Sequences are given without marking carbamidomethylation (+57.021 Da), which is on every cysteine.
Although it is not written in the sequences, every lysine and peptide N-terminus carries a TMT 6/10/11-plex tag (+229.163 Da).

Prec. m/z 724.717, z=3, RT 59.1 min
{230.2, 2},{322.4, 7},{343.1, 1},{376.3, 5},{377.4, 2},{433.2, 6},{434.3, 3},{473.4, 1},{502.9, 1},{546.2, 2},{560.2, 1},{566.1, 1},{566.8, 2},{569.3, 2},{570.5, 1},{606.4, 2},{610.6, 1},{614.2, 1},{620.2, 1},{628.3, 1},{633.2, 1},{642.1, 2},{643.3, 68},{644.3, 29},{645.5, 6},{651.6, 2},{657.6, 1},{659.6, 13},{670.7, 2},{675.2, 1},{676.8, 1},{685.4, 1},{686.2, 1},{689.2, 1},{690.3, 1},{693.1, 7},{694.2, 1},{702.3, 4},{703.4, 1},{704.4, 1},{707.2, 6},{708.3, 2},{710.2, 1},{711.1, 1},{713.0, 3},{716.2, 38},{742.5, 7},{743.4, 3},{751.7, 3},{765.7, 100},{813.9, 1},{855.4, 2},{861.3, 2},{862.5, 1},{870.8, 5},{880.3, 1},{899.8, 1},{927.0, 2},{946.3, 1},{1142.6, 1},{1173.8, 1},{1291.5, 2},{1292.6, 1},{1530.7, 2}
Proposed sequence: MHCSAEGEWLVPIGK
Estimated probability: 99%
PTMs: only the fixed ones
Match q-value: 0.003
Precursor neutral mass: 2171.129 Da
Residues the ladder does not order: M1-W9, P12-I13
Fragment ions: 322.4 -> y_4^2, 376.3 -> y_1, 377.4 -> y_1 13C, 433.2 -> y_2, 643.3 -> y_4, 644.3 -> y_4 13C, 659.6 -> b_9^2, 716.2 -> b_10^2, 742.5 -> y_5, 743.4 -> y_5 13C, 765.7 -> b_11^2, 870.8 -> b_13^2

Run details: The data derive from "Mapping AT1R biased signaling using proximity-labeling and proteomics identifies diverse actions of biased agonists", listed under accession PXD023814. The sample comes from Homo sapiens. The study maps proteins near the angiotensin II type 1 receptor (AT1R) after stimulation with six ligands of different bias (full agonist, partial agonist, G protein-biased and beta-arrestin-biased agonists) at 90 s, 10 min and 60 min, using APEX peroxidase proximity labeling in receptor-overexpressing cells. Biotinylated proteins were enriched and quantified by multiplexed TMT proteomics, with four independent experiments per time point. Recorded for this sample: material: cells (streptavidin-enriched proximity-labeled proteins); genotype: doxycycline-inducible AT1R-APEX overexpression; extract: biotin-streptavidin enrichment; method: TMT multiplexed labeling, Orbitrap. Proteins were proteolysed with trypsin. The method of fragmentation was CID. Expect fragment mass errors of up to 0.5 m/z.